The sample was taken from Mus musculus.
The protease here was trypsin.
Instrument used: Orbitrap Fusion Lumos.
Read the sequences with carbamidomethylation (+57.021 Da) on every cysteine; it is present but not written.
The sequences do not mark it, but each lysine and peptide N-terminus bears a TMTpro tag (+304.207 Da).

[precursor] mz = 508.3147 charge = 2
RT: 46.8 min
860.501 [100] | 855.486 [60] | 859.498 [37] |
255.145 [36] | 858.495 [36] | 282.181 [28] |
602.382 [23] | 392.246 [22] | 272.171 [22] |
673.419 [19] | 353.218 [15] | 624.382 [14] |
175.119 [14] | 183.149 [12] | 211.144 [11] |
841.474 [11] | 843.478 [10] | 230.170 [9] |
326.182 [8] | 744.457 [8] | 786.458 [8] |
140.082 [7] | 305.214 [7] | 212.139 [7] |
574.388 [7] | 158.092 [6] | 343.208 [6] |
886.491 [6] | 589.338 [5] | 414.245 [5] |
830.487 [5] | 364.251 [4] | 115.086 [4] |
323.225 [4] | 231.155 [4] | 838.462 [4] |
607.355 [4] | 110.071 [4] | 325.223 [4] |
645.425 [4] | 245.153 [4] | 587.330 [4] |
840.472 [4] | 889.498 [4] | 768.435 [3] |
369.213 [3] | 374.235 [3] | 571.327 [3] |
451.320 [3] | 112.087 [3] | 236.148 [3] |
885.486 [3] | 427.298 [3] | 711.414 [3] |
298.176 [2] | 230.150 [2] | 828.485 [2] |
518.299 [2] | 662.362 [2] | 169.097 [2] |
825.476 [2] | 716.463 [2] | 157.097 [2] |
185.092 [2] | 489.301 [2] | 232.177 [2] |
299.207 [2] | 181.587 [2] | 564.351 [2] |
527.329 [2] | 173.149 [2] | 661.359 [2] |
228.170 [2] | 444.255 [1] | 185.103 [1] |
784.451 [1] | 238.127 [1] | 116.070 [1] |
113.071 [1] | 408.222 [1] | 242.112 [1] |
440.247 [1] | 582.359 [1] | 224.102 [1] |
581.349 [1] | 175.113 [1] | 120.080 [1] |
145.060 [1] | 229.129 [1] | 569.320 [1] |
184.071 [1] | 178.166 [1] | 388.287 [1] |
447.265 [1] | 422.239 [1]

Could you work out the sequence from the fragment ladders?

The precursor, m/z 508.3147 with charge state 2+, has neutral mass 1014.615 Da.

We read the y series from the C-terminus, starting from water plus a proton (19.018):
y1 175.119: +156.101 = R
y2 272.171: +97.052 = P
y3 343.208: +71.037 = A
y4 414.245: +71.037 = A
y5 527.329: +113.084 = L/I
y6 624.382: +97.053 = P
How far from the last y ion to MH+? 391.24 = S with the terminal +304.21

b fragments, read from the N-terminus, starting with one proton (1.007):
b1 392.246: +391.239 = S with the terminal +304.21
b2 489.301: +97.055 = P
b3 602.382: +113.081 = L/I
b4 673.419: +71.037 = A
b5 744.457: +71.038 = A
The gap from the last b ion to the whole peptide (MH+, less water) is 253.15, which corresponds to a mass that would fit P + R

The assignment is SPLAAPR, and calculation gives its mass as 1014.615 Da. The masses do not tell L from I, so that choice is not read from the ladders.

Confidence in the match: 99%
Annotated peaks: 175.119 = y1, 272.171 = y2, 343.208 = y3, 414.245 = y4, 527.329 = y5, 624.382 = y6, 392.246 = b1, 489.301 = b2, 602.382 = b3, 673.419 = b4, 744.457 = b5, 158.092 = y1-17, 255.145 = y2-17, 326.182 = y3-17, 607.355 = y6-17, 364.251 = a1, 574.388 = a3, 645.425 = a4, 716.463 = a5, 282.181 = PLA internal, 353.218 = PLAA internal, 112.087 = R-17 immonium, 305.214 = tag ion